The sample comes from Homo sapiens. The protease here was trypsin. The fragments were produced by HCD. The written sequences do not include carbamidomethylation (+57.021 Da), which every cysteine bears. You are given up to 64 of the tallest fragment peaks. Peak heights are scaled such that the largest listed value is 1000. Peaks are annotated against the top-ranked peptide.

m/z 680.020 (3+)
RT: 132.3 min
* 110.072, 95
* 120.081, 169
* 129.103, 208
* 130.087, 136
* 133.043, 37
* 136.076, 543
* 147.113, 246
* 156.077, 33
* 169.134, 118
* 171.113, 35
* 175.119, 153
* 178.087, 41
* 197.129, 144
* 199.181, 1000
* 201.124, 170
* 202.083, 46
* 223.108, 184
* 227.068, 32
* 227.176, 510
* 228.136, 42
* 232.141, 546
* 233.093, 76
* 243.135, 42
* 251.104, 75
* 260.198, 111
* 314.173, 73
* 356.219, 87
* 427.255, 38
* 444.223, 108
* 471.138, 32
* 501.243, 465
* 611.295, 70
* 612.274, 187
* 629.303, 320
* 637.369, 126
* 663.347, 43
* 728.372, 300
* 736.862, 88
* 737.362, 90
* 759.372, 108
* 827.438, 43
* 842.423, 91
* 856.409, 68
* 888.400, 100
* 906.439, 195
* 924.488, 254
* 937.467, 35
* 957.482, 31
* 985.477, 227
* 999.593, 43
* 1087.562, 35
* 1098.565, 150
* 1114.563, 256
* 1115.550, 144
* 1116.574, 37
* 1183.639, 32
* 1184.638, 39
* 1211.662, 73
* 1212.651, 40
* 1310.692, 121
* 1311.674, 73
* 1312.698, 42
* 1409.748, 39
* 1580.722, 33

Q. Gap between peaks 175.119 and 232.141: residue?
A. With a residue mass of 57.021, glycine (G) matches the gap of 57.022.

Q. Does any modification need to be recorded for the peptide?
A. No modification to report.

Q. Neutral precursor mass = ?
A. The expression (m/z − 1.00728) × 3 evaluates to 2037.038 Da.

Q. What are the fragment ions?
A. 175.119 [y1]; 232.141 [y2]; 444.223 [y4]; 501.243 [y5]; 629.303 [y6]; 728.372 [y7]; 827.438 [y8]; 924.488 [y9]; 906.439 [y16^2+]; 227.176 [b2]; 356.219 [b3]; 427.255 [b4]; 1114.563 [b9]; 1310.692 [b11]; 1409.748 [b12]; 611.295 [y6-18]; 612.274 [y6-17]; 199.181 [a2]; 169.134 [PV-28 internal]; 197.129 [PV internal]; 228.136 [VQ internal]; 243.135 [LE internal]; 314.173 [LEA internal]; 133.043 [imm. C(cam)]

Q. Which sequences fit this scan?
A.
* LLEALCREEPVVQGPDGR: 0.99

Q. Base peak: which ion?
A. m/z 199.181 is assigned as a2, that is, the first 2 residues (LL), charge 1+, minus CO.

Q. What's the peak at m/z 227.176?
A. Identity of m/z 227.176: b2 - the first 2 residues (LL), charge 1+.